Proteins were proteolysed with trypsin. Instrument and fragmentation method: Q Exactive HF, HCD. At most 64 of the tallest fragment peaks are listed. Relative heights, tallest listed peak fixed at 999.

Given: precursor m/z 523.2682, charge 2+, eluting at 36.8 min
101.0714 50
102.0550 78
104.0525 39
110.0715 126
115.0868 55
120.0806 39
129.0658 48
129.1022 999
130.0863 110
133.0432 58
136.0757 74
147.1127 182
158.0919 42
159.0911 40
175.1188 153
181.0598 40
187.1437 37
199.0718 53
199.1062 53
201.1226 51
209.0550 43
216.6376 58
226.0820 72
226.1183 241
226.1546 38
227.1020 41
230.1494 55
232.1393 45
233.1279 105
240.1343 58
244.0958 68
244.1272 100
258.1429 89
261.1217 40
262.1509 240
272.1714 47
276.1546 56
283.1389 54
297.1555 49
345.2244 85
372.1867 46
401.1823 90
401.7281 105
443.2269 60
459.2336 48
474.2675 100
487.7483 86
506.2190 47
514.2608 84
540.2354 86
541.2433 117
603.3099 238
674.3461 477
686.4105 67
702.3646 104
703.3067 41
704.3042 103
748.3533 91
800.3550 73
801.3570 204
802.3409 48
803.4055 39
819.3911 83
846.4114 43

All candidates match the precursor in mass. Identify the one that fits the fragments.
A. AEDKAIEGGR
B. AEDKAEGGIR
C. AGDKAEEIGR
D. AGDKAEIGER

Option: C; peptide: AGDKAEEIGR. Matched b and y ions per candidate: 3 for A, 3 for B, 13 for C and 11 for D.

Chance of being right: 99%
Matched peaks: a2 101.0714, imm. E 102.0550, b2 129.0658, y1-NH3 158.0919, y1 175.1188, b3-H2O 226.0820, y2 232.1393, b3 244.0958, y3 345.2244, b4 372.1867, y7²⁺ 401.7281, b5 443.2269, y8²⁺ 459.2336, y4 474.2675, y9²⁺ 487.7483, prec-H2O²⁺ 514.2608, y5 603.3099, y6 674.3461